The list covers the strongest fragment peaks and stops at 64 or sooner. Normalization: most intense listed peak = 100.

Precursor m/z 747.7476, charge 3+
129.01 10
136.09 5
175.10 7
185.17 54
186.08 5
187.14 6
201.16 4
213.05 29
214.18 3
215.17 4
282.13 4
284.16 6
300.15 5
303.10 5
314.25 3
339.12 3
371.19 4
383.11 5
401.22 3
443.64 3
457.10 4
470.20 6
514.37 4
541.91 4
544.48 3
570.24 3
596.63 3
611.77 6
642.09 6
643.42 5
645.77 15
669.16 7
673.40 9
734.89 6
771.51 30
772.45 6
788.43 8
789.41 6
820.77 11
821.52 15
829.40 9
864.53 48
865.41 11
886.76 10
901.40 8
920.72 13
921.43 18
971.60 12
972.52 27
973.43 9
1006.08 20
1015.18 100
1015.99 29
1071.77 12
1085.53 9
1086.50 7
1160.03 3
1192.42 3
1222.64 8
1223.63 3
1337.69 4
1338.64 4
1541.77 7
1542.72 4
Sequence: VISTLSVGFDHLALDEIKQR
Certainty: 0.99
Also possible: none in contention
Elemental formula: C100H165N27O31
Monoisotopic mass: 2240.2165 Da
Precursor error: +2.0 ppm
Explained intensity: 69%
Bonds covered: 16 of 19
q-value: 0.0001
Measured neutral mass: 2240.221 Da
Residues the ladder does not order: G8-F9, E16-K18
Assignments: {"175.10": "y1", "185.17": "a2", "213.05": "b2", "282.13": "b3-H2O", "300.15": "b3", "303.10": "y2", "383.11": "b4-H2O", "401.22": "b4", "514.37": "b5", "611.77": "y10^2", "673.40": "y5", "771.51": "y13^2", "788.43": "y6", "820.77": "y14^2", "864.53": "y15^2", "901.40": "y7", "921.43": "y16^2", "971.60": "y17^2", "972.52": "y8", "973.43": "y8 iso1", "1006.08": "y18-H2O^2", "1015.18": "y18^2", "1071.77": "y19^2", "1085.53": "y9", "1086.50": "y9 iso1", "1222.64": "y10", "1223.63": "y10 iso1", "1337.69": "y11", "1338.64": "y11 iso1", "1541.77": "y13", "1542.72": "y13 iso1"}

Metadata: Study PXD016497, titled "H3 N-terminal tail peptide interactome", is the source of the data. Derived from Xenopus laevis. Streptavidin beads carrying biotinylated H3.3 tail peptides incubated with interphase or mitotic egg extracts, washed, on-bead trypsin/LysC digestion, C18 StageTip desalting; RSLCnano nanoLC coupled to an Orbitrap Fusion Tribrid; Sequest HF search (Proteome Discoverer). The digestion used trypsin. Peptide fragmentation: HCD. Fragment masses are of low resolution, good to about 0.5 m/z.